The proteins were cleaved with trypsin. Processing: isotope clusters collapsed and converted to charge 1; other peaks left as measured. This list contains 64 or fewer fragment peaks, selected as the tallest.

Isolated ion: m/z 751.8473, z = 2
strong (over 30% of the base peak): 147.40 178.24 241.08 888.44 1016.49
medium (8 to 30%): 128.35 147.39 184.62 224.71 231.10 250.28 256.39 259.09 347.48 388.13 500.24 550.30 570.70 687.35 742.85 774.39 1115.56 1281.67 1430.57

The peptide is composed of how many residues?
The peptide has 12 residues.

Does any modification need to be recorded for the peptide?
The answer is no.

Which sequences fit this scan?
EEEVQNSHDFIR, probability 0.99

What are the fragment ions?
ion	m/z
a2	231.10
b2-H2O	241.08
b2	259.09
b3	388.13
y8-NH3++	500.24
y4	550.30
y5	687.35
parent-H2O++	742.85
y6	774.39
y7	888.44
y8	1016.49
y9	1115.56

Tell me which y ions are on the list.
y4, y5, y6, y7, y8 and y9.

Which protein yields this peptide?
Protein claret segregational-like (LOC113506225, A0A7E5WVL1, Trichoplusia ni), residues 471 to 482.

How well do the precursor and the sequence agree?
With a calculated m/z of 751.8471, the error comes to +0.2 ppm.